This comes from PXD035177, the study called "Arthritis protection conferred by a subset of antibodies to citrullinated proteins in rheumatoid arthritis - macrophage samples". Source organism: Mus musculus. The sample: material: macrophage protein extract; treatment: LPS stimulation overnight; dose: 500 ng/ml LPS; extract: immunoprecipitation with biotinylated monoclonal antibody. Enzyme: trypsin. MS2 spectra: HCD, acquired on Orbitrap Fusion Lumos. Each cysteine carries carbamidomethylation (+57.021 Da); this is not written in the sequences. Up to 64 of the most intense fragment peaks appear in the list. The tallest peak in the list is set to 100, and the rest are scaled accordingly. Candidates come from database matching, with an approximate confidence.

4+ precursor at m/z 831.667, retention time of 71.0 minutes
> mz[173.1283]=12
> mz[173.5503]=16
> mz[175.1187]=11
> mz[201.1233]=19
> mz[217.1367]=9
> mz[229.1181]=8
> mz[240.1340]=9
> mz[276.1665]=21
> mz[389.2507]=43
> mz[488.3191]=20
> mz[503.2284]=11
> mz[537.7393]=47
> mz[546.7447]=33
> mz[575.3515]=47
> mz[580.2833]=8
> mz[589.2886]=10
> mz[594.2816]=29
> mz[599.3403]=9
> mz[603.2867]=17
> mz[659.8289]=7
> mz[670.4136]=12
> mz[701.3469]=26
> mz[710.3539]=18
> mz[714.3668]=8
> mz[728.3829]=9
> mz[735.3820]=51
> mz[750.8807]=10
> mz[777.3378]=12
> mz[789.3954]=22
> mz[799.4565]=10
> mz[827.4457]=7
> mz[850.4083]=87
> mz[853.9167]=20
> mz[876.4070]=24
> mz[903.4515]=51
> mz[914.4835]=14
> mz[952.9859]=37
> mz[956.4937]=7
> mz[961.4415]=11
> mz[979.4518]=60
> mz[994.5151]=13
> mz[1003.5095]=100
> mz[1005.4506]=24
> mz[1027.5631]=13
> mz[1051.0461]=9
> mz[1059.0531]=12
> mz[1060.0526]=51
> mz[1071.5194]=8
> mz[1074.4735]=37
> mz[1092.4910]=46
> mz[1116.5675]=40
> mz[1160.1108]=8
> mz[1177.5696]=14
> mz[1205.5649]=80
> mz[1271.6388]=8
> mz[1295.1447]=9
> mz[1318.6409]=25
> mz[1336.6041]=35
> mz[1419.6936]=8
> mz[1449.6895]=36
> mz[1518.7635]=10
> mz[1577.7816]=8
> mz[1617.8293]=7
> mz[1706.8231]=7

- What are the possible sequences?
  {"MLCRDTVESLITVVEKLEDLEDCSVLTR": 0.99}

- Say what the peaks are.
  internal TV-28 (173.1283), y1 (175.1187), internal TV (201.1233), a2 (217.1367), internal VE (229.1181), y2 (276.1665), y3 (389.2507), y4 (488.3191), b8^2+ (503.2284), b9-18^2+ (537.7393), b9^2+ (546.7447), y5 (575.3515), b10-18^2+ (594.2816), b10^2+ (603.2867), b11^2+ (659.8289), b12-18^2+ (701.3469), b12^2+ (710.3539), y6 (735.3820), b13-18^2+ (750.8807), b6 (777.3378), y13^2+ (789.3954), y7 (850.4083), y14^2+ (853.9167), b7 (876.4070), y15^2+ (903.4515), y16^2+ (952.9859), y8-18 (961.4415), y8 (979.4518), y17^2+ (1003.5095), b8 (1005.4506), y18-18^2+ (1051.0461), b18^2+ (1059.0531), y18^2+ (1060.0526), b9-18 (1074.4735), b9 (1092.4910), b19^2+ (1116.5675), y20^2+ (1160.1108), a10 (1177.5696), b10 (1205.5649), b22^2+ (1295.1447), b11 (1318.6409), y11 (1336.6041), b12 (1419.6936), y12 (1449.6895), b13 (1518.7635), y13 (1577.7816), b14 (1617.8293), y14 (1706.8231)

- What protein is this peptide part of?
  Cis-aconitate decarboxylase (Acod1, P54987), residues 430 to 457.

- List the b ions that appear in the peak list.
  b6, b7, b8, b9, b10, b11, b12, b13, b14, b18, b19 and b22.

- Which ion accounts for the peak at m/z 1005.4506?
  m/z 1005.4506 represents b8, namely the first 8 residues (MLCRDTVE), charge 1+.